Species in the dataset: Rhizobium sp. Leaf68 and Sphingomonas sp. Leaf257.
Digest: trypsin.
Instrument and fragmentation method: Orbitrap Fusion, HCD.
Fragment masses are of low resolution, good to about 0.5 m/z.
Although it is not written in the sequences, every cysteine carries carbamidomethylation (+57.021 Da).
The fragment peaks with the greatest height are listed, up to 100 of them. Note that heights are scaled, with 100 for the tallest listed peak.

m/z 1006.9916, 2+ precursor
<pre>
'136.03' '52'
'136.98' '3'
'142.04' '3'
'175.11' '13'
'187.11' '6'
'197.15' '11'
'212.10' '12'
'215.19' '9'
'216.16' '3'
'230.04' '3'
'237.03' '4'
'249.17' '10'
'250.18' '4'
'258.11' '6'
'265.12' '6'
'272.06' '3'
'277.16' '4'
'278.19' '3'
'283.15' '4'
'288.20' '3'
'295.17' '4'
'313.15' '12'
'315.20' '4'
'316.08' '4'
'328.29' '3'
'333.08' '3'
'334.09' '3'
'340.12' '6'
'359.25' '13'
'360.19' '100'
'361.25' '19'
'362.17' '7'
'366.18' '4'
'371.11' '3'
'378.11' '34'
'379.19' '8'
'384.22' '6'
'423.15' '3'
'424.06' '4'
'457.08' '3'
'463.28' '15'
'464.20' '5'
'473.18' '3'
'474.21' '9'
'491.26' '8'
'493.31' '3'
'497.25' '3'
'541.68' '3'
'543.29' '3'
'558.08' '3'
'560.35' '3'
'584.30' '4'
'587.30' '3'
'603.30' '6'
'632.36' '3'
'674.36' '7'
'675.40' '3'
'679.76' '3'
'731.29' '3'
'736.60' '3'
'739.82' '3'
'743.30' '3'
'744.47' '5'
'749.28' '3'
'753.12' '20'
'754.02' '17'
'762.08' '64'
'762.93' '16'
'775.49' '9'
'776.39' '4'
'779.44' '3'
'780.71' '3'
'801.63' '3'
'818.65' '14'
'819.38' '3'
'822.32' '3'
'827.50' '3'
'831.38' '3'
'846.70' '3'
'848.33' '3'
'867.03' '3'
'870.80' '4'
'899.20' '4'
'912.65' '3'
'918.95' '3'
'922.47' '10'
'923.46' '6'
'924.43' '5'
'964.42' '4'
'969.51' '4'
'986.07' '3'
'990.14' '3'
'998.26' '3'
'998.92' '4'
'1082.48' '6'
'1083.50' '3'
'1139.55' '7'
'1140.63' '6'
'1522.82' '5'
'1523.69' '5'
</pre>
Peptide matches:
* ITYLPNTAGCFTAEDAIR 99%
Mods: only the fixed ones
Elemental formula: C88H137N23O29S
Calculated monoisotopic mass: 2011.9673 Da
Precursor error: +0.7 ppm
Share of listed intensity explained: 59%
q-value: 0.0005
Precursor neutral mass: 2011.969 Da
Stretches of unproven order: I1-T2, P5-A8, F11-A13
What each peak is: {"b3-H2O": 360.19, "y14++": 762.08, "immonium Y": 136.03, "b3": 378.11, "y14-H2O++": 753.12, "b3-H2O 13C": 361.25, "a4": 463.28, "y15++": 818.65, "y3": 359.25, "y1": 175.11, "b2-H2O": 197.15, "y8": 922.47, "y7 or a7": 775.49, "y4": 474.21, "b2": 215.19, "b3 13C": 379.19, "b4": 491.26, "y10": 1139.55, "y8 13C": 923.46, "a2": 187.11, "y10 13C": 1140.63, "y5": 603.30, "y9": 1082.48, "a5": 560.35, "y2": 288.20, "y9 13C": 1083.50}